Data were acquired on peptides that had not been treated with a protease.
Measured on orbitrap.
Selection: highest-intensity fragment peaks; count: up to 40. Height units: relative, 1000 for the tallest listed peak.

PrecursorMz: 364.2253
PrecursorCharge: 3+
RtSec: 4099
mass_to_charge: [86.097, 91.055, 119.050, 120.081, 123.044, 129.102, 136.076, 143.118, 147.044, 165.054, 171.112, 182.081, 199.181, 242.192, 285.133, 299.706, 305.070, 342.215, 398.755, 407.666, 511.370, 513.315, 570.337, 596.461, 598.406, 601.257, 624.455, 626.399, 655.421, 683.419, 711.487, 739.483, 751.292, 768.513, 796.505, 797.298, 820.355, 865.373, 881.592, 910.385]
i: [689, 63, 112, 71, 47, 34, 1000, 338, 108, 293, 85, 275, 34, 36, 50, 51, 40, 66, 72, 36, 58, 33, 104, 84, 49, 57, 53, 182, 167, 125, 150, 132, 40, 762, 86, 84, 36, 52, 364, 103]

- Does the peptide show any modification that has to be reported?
  No modification to report.

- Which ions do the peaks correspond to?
  - y1, 182.081
- b2, 171.112
- b5, 570.337
- b6, 683.419
- b6++, 342.215
- b7, 796.505
- b7++, 398.755
- a2, 143.118
- a6, 655.421
- a7, 768.513
- int(KRII), 511.370
- int(LDKR), 513.315
- imm(L/I), 86.097
- imm(Y), 136.076

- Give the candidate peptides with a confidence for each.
  GLDKRIILY - 0.98

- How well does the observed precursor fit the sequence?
  Calculation gives m/z 364.2255, hence an error of -0.5 ppm.